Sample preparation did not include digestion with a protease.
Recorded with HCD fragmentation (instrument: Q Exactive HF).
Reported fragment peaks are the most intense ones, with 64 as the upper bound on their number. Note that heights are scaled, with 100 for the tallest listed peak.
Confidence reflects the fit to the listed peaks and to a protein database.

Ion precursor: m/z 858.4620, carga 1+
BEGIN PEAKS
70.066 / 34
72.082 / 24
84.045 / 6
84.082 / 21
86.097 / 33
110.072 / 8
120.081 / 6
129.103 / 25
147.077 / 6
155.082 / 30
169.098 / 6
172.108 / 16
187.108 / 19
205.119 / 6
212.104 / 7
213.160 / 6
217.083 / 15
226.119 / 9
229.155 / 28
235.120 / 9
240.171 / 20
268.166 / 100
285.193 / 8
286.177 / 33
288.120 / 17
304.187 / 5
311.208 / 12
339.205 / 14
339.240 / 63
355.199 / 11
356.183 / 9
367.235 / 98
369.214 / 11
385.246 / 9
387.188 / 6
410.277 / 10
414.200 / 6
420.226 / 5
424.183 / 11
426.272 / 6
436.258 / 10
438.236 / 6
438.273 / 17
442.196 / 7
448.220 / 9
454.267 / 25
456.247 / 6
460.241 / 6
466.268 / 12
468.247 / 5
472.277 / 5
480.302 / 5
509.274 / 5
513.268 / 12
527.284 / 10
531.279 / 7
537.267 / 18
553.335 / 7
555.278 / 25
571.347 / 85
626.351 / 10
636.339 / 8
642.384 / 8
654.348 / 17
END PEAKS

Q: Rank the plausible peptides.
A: SEAPGLVSV
Match confidence: firm

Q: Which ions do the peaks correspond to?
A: y2 = 205.119, y3 = 304.187, y6 = 571.347, y7 = 642.384, b2 = 217.083, b3 = 288.120, b5 = 442.196, b6 = 555.278, b7 = 654.348, y2-H2O = 187.108, y3-H2O = 286.177, y6-H2O = 553.335, b5-H2O = 424.183, b6-H2O = 537.267, b7-H2O = 636.339, a5 = 414.200, a6 = 527.284, a7 = 626.351, int. APG = 226.119, int. PGL = 268.166, int. APGL = 339.205, int. PGLV = 367.235, int. PGLVS = 454.267, imm(P) = 70.066, imm(V) = 72.082, imm(E-H2O) = 84.045, imm(L/I) = 86.097

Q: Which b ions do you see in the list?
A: b2, b3, b5, b6 and b7.

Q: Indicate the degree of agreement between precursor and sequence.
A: Taking 858.4567 as the calculated m/z, the error equals +6.1 ppm.

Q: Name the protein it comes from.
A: Protein FAM234A (FAM234A, Q9H0X4), residues 503 to 511.